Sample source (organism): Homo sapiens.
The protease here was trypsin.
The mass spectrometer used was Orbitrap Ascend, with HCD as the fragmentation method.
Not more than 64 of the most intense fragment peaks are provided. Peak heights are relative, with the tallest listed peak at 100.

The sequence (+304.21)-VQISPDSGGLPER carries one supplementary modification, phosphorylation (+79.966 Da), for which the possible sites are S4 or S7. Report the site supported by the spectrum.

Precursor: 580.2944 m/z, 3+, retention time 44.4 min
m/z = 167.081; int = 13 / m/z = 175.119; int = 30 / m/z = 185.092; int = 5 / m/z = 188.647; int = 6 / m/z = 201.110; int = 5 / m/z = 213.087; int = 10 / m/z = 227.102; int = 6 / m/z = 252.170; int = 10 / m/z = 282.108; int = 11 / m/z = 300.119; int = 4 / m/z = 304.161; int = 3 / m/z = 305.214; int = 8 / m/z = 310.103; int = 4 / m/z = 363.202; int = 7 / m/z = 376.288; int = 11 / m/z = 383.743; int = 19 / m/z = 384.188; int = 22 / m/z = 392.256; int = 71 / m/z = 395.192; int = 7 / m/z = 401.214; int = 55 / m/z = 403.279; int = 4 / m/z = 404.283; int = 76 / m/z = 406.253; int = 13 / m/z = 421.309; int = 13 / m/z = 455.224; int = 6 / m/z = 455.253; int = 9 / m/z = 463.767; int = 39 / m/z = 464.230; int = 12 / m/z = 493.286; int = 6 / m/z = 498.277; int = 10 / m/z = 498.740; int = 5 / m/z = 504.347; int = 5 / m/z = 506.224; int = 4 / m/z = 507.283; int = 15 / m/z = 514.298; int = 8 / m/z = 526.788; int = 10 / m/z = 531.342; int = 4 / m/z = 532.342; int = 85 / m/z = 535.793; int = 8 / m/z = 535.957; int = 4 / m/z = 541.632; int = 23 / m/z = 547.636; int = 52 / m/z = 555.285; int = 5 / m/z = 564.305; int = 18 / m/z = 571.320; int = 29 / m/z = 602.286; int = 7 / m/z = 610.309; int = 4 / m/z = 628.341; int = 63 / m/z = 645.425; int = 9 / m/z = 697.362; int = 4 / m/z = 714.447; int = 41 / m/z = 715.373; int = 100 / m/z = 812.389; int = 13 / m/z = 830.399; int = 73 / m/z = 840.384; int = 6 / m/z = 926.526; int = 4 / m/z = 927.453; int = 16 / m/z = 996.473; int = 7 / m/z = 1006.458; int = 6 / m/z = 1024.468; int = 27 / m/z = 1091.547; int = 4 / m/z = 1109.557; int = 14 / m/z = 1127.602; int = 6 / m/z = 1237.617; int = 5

The residue carrying it is S4: (+304.21)-VQIS(+79.97)PDSGGLPER. The evidence from y7 at 715.373, y8 at 830.399 and y9 at 927.453 fits S4 and not S7.

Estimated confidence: 99%
Identified fragments:
* 175.119 = y1
* 185.092 = internal PD-28
* 201.110 = y3(2+)
* 213.087 = internal PD
* 227.102 = internal PE
* 282.108 = internal PDS-18
* 300.119 = internal PDS
* 304.161 = y2
* 305.214 = intact tag
* 376.288 = a1
* 384.188 = y3-17
* 401.214 = y3
* 404.283 = b1
* 455.224 = y9-18(2+)
* 464.230 = y9(2+)
* 498.740 = y10-98(2+)
* 504.347 = a2
* 514.298 = y4
* 532.342 = b2
* 547.636 = precursor-98(3+)
* 555.285 = y11-98(2+)
* 571.320 = y5
* 628.341 = y6
* 645.425 = b3
* 697.362 = y7-18
* 714.447 = b4-98
* 715.373 = y7
* 812.389 = y8-18
* 830.399 = y8
* 926.526 = b6-98
* 927.453 = y9
* 996.473 = y10-98
* 1109.557 = y11-98
* 1127.602 = b9-98
* 1237.617 = y12-98